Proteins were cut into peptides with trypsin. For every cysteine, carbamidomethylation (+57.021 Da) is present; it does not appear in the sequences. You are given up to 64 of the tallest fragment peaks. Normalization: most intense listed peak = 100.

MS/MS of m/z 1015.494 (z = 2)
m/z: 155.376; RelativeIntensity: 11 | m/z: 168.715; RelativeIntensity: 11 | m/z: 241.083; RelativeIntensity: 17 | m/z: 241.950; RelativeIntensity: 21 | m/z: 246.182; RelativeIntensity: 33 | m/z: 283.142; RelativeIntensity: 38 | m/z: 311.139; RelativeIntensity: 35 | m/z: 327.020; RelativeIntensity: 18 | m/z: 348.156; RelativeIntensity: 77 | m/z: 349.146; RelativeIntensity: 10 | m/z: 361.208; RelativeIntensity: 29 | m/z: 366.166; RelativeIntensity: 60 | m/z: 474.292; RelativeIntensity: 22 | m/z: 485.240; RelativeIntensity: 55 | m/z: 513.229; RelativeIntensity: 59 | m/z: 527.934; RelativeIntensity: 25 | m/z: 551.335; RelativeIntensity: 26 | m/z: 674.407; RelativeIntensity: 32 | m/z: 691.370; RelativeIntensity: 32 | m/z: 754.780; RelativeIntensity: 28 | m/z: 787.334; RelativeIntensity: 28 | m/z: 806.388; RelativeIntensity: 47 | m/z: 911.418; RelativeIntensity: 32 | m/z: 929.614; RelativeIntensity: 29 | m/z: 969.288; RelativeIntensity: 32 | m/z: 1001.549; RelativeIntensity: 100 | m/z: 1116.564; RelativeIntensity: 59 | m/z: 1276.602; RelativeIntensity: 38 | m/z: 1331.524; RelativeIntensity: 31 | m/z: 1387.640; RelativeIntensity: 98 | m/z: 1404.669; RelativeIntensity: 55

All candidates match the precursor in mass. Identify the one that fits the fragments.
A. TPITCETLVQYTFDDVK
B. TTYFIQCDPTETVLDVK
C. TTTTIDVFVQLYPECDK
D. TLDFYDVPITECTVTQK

B
Matches (b and y ions) = 2 for A, 10 for B, 0 for C and 0 for D.

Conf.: 99%
Assigned peaks: y2 246.182, internal-YF-CO 283.142, internal-YF 311.139, b3-H2O 348.156, y3 361.208, b3 366.166, y4 474.292, a4 485.240, b4 513.229, y6 674.407, y9 1001.549, y10 1116.564, y11 1276.602, y12-NH3 1387.640, y12 1404.669